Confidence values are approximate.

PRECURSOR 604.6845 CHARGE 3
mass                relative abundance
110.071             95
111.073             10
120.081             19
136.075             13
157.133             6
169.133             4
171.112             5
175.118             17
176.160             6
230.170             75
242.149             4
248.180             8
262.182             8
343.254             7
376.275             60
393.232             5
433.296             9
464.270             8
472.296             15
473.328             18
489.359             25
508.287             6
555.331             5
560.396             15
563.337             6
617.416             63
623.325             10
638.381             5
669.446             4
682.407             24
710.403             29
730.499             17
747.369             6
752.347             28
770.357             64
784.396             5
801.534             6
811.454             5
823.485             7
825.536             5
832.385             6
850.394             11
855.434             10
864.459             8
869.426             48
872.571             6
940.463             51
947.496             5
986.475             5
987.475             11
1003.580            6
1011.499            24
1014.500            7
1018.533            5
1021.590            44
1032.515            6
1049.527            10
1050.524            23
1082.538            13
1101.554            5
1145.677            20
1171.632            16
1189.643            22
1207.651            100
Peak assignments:
m/z 136.075: Y immonium
m/z 230.170: whole tag
m/z 242.149: int(VAA)
m/z 376.275: y1
m/z 393.232: b1
m/z 489.359: y2
m/z 560.396: y3
m/z 617.416: y4
m/z 623.325: b3
m/z 710.403: y12++
m/z 730.499: y5
m/z 752.347: b4-H2O
m/z 770.357: b4
m/z 801.534: y6
m/z 869.426: b5
m/z 872.571: y7
m/z 940.463: b6
m/z 947.496: b7-CH4SO
m/z 1011.499: b7
m/z 1018.533: b8-CH4SO
m/z 1082.538: b8
Candidates, best first:
- [+229.1629]-YTEM[+15.9949]VAAAIGALK[+229.1629] (confident, 99%)
PTMs: a TMT 6/10/11-plex tag on the N-terminus, oxidation on M4 and a TMT 6/10/11-plex tag on K13; Theoretical neutral mass: 1811.0269 Da; Explained intensity: 47%; Precursor neutral mass: 1811.032 Da; Stretches of unproven order: T2-E3

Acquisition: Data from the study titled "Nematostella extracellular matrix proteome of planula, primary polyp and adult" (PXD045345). The sample was sourced from Nematostella vectensis. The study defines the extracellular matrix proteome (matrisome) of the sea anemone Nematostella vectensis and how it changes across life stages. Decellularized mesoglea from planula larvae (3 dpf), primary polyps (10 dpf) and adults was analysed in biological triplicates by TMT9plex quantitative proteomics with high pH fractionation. The sample: material: decellularized mesoglea (extracellular matrix). The proteins had been digested by trypsin. Instrument for these spectra: Q Exactive.